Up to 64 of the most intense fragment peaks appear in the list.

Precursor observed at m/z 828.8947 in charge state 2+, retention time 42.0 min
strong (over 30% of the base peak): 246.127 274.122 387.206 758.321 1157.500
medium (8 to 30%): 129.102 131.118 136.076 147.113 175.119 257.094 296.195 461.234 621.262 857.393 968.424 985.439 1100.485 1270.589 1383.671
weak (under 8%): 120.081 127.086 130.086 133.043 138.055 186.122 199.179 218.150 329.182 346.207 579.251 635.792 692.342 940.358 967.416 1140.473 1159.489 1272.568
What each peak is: 274.122 [b2]; 1157.500 [y10]; 387.206 [b3]; 246.127 [a2]; 758.321 [y6]; 1270.589 [y11]; 129.102 [y1-H2O]; 621.262 [y5]; 1383.671 [y12]; 1100.485 [y9]; 147.113 [y1]; 857.393 [y7]; 985.439 [y8]; 968.424 [y8-NH3]; 461.234 [y4]; 329.182 [y3-NH3]; 133.043 [immonium C(cam)]; 635.792 [y11++]; 1140.473 [y10-NH3]; 218.150 [y2]; 346.207 [y3]; 130.086 [y1-NH3]; 692.342 [y12++]; 579.251 [y10++]
Proposed sequence: IC(+57.02)ILGDQVHC(+57.02)DQAK (0.99)
Mods: carbamidomethylation on C2 and carbamidomethylation on C10
Elemental formula: C68H113N21O23S2
Intensity explained: 79%
Cleavages seen: 12 of 13
Protein: Ribosomal protein (DPMN_054621, A0A9D4CQ79)
Neutral mass: 1655.775 Da
Residues the ladder does not order: I1-C2

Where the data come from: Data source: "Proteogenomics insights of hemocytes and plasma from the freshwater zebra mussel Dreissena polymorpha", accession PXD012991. Sample species: Dreissena polymorpha. Proteolysis was carried out with trypsin. Mass spectrometer used: Q Exactive.